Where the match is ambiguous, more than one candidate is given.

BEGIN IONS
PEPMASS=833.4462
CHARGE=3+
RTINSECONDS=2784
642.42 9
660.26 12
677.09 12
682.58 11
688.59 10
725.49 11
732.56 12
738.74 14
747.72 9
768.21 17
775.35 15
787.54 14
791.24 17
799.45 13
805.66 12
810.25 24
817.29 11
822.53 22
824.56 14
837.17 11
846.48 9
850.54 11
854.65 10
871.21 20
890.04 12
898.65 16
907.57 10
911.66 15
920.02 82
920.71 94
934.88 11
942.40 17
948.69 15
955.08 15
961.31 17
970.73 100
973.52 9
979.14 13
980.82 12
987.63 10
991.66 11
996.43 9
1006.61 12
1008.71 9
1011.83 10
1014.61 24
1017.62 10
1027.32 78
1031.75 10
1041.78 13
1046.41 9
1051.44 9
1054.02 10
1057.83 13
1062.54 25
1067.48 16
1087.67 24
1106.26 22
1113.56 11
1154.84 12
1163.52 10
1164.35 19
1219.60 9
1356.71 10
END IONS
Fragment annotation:
y19^2: 970.73
y18^2: 920.02
y20^2: 1027.32
y21^2: 1062.54
b11: 1014.61
y22^2: 1106.26
b7: 660.26
y10: 987.63
b13^2 or b7-18: 642.42
Top hit: ATDSALTPAVSIREVGPAGATKTER
Confidence: fairly confident, 90%
Monoisotopic mass: 2497.3136 Da
Precursor error: +1.3 ppm
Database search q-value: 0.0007
Protein's organism: Pogona vitticeps
Measured neutral mass: 2497.317 Da
Residues the ladder does not order: A1-D3, P8-S11, I12-V15, G16-R25

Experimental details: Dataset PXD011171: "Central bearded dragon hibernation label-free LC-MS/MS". Sample origin: Pogona vitticeps. Digestion: trypsin. Measurements were performed with Orbitrap Fusion Lumos as the instrument. MS2 resolution: low (0.5 m/z tolerance).